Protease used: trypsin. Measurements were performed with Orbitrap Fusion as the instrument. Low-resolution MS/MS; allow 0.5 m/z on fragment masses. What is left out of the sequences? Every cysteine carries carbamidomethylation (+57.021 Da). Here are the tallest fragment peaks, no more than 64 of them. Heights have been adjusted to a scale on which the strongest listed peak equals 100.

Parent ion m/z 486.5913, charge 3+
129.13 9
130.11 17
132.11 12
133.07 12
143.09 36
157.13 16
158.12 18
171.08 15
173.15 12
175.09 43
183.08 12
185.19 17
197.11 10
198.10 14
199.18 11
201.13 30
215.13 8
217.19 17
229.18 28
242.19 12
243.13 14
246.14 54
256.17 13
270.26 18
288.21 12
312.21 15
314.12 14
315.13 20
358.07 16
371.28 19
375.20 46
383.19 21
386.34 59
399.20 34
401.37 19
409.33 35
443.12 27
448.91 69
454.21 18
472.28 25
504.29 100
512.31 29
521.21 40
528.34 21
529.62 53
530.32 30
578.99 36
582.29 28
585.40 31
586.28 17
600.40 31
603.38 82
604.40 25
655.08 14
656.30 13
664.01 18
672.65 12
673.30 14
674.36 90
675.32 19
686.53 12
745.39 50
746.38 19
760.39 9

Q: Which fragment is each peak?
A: 504.29 -> y4 | 674.36 -> y6 | 603.38 -> y5 | 246.14 -> y2 | 745.39 -> y7 | 375.20 -> y3 | 175.09 -> y1 | 600.40 -> b6 | 582.29 -> b6-18 | 229.18 -> y2-17 | 604.40 -> y5 M+1 | 675.32 -> y6 M+1 | 746.38 -> y7 M+1 | 158.12 -> y1-17 | 157.13 -> y1-18 | 312.21 -> b3-17 | 198.10 -> b2-18

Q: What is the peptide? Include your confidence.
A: QSLEAALAAVEEAR
Estimated probability: 0.99
Also possible: -